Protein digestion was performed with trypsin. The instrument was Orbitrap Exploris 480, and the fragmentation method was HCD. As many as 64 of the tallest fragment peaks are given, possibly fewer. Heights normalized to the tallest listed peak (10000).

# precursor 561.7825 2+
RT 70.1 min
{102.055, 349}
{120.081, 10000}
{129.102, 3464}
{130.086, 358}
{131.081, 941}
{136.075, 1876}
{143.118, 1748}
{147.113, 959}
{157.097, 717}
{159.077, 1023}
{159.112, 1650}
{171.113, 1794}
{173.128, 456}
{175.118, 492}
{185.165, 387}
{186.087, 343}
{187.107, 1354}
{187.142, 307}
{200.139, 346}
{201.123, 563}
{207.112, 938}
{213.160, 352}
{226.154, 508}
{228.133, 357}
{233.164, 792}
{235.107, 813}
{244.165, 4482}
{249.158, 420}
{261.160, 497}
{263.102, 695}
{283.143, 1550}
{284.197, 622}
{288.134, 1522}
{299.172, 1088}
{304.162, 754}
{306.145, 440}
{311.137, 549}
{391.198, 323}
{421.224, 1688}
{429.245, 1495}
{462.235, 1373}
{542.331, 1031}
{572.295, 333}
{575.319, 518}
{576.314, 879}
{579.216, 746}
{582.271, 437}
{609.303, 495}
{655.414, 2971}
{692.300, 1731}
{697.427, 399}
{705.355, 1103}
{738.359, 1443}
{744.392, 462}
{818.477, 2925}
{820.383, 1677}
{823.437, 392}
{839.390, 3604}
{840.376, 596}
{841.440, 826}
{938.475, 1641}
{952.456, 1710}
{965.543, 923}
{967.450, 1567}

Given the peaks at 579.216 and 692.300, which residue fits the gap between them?
The two peaks differ by 113.084; this matches leucine or isoleucine (L/I), residue mass 113.084.

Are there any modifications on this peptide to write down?
Yes, as follows: carbamidomethylation on C6.

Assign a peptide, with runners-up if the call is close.
AVLFLC(cam)DER 0.99

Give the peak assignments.
175.118: y1; 304.162: y2; 579.216: y4; 692.300: y5; 952.456: y7; 171.113: b2; 284.197: b3; 143.118: a2; 102.055: immonium E; 120.081: immonium F
Probably co-isolated: ASFYINAIPK [z=2] - 147.113: y1; 159.077: b2; 244.165: y2; 306.145: b3; 542.331: y5; 655.414: y6; 818.477: y7; 965.543: y8